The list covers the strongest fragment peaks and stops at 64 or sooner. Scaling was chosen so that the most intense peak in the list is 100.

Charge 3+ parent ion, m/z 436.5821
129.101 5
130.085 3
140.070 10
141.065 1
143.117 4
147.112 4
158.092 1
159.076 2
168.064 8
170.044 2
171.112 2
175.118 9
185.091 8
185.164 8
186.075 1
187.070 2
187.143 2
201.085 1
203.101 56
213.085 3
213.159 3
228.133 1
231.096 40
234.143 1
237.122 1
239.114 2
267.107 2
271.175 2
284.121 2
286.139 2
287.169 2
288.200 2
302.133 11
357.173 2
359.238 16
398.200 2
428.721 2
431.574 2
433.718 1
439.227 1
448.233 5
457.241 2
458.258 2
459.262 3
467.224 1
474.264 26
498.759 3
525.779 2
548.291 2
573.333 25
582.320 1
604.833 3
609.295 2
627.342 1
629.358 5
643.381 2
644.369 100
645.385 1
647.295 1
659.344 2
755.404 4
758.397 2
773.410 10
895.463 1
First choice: VLVTHEPANLSK
Estimated confidence: 90%
Modified residues: none; Calculated mass: 1306.7245 Da; Precursor mass error: -0.0 ppm; Bond coverage: 8 of 11; Order not shown by the fragments: P7-L10
Fragment matches:
ion	m/z
y1-H2O	129.101
y1-NH3	130.085
y1	147.112
a2	185.164
b2	213.159
y2	234.143
y8-H2O²⁺	439.227
y8²⁺	448.233
y9²⁺	498.759
y10²⁺	548.291
y11²⁺	604.833
y6	629.358
y7	758.397
y8	895.463

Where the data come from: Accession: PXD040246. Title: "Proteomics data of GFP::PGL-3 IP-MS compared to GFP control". The sample analysed here came from Caenorhabditis elegans. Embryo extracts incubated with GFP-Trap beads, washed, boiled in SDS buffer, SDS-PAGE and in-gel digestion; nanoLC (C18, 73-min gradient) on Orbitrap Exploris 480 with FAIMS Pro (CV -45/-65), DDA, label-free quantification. Experimental condition: material: embryos; treatment: heat stress (26 °C); extract: GFP-Trap immunoprecipitation. Digestion protease: trypsin. The instrument in this experiment was Orbitrap Exploris 480; ions were fragmented by HCD.